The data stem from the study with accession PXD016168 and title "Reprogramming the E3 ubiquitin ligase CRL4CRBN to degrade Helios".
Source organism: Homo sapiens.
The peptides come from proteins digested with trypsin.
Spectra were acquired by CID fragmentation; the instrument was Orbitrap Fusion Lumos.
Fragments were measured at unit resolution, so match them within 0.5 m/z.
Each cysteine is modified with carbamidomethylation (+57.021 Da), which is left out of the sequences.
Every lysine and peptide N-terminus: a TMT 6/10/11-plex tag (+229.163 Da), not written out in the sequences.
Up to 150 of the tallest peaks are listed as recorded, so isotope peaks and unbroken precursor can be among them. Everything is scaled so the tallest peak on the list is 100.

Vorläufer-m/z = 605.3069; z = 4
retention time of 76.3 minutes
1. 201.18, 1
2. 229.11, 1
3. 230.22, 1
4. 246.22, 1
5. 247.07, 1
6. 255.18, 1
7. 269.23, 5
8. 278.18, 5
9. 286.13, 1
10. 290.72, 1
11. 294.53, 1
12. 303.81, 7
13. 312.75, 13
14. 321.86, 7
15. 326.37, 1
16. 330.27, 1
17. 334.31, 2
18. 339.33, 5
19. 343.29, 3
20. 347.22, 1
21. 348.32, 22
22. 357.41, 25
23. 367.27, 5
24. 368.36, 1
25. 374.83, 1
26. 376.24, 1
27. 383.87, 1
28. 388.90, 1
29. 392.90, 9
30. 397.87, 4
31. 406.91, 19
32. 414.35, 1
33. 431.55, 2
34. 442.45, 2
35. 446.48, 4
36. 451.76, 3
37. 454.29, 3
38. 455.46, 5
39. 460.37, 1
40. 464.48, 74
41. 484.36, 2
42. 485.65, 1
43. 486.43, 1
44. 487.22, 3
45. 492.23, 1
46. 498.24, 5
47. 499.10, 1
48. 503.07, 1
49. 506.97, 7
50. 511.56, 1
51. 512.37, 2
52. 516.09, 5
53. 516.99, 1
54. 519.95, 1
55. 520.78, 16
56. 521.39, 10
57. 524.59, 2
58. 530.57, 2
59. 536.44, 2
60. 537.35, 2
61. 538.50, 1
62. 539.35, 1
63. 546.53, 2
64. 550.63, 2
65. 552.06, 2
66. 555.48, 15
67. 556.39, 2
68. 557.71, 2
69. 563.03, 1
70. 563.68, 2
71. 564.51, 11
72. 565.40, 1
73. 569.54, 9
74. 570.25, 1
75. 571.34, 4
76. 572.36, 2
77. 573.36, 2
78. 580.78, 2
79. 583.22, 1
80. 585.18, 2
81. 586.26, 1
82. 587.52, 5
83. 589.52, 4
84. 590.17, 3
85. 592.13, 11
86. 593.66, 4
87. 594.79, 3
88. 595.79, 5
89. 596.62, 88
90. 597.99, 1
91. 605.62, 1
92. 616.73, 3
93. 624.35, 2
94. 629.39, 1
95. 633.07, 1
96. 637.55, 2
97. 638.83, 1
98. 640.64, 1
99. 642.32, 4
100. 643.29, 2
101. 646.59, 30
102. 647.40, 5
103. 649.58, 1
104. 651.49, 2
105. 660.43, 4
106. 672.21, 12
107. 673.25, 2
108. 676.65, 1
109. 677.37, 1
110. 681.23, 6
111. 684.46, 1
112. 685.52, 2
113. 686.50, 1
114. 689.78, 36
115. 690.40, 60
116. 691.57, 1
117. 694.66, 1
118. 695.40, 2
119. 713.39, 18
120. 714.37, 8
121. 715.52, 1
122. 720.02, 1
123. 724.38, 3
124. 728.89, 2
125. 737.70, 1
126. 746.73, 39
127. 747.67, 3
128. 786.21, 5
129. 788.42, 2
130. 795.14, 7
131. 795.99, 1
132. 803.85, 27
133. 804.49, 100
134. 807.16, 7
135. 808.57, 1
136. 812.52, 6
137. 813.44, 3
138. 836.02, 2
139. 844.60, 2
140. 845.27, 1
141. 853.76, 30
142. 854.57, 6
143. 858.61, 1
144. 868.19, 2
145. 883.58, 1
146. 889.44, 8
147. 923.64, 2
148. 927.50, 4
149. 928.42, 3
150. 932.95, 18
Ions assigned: 464.48 b7^2, 746.73 y13^2, 689.78 y12^2, 646.59 y11^2, 853.76 y15^2, 803.85 y14^2 or b13^2, 357.41 b5^2, 406.91 b6^2 or y7^2, 932.95 y17^2, 713.39 b5, 520.78 b8^2, 555.48 b3 or b9-H2O^2, 564.51 b9^2, 569.54 y15^3, 714.37 b5 isotope, 595.79 y10^2, 339.33 a1, 367.27 b1, 571.34 y5, 927.50 b7, 642.32 b4, 454.29 b2, 928.42 b7 isotope, 572.36 y5 isotope, 643.29 b4 isotope, 368.36 b1 isotope
Match: HSTSAVDLSTCFAQISHTAR
Assignment confidence: very high, 99%
Elemental formula: C99[13C]4H165N30[15N]O34S | Precursor mass error: +1.0 ppm | Share of listed intensity explained: 41% | Bond coverage: 10 of 19 | Protein's organism: Homo sapiens